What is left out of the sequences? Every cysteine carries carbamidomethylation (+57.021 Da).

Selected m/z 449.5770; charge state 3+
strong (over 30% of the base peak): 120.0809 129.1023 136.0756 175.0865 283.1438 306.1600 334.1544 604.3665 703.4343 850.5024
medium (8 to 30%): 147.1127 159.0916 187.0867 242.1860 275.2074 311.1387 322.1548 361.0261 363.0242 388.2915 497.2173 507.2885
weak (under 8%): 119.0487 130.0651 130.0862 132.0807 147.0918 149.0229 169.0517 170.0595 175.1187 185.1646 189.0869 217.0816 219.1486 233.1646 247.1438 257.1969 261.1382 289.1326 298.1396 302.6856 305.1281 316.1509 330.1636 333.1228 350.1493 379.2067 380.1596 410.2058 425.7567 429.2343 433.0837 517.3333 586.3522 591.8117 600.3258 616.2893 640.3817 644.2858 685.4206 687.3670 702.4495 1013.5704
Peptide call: FWYFVSQ[+0.9840]LKK
Probability correct: 99%
Modified residues: deamidation on Q7
Chemical formula: C69H95N13O15
Precursor error: +1.6 ppm
Explained intensity: 77%
Protein match: Large ribosomal subunit protein eL20 (RPL18A, Q02543)
Precursor neutral mass: 1345.709 Da
Stretches of unproven order: none
Ion assignments: immonium F = 120.0809; y1-H2O = 129.1023; y1-NH3 = 130.0862; immonium Y = 136.0756; y1 = 147.1127; immonium W = 159.0916; int SQ[+0.9840]-CO = 189.0869; int SQ[+0.9840] = 217.0816; int FV-CO = 219.1486; int LK = 242.1860; int FV = 247.1438; y2-H2O = 257.1969; y2 = 275.2074; int YF-CO = 283.1438; int VSQ[+0.9840]-H2O = 298.1396; y5++ = 302.6856; a2 = 306.1600; int YF = 311.1387; int VSQ[+0.9840] = 316.1509; int WY-CO = 322.1548; int SQ[+0.9840]L = 330.1636; b2 = 334.1544; int WY = 350.1493; y3 = 388.2915; int YFV = 410.2058; y7++ = 425.7567; int VSQ[+0.9840]L = 429.2343; b3 = 497.2173; y8++ = 507.2885; y4 = 517.3333; y5-H2O = 586.3522; y9++ = 600.3258; y5 = 604.3665; a4 = 616.2893; b4 = 644.2858; y6-H2O = 685.4206; y6 = 703.4343; y7 = 850.5024; y8 = 1013.5704

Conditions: The sample was taken from Homo sapiens. The protein sample was treated with trypsin for digestion. How were the ions fragmented? By HCD.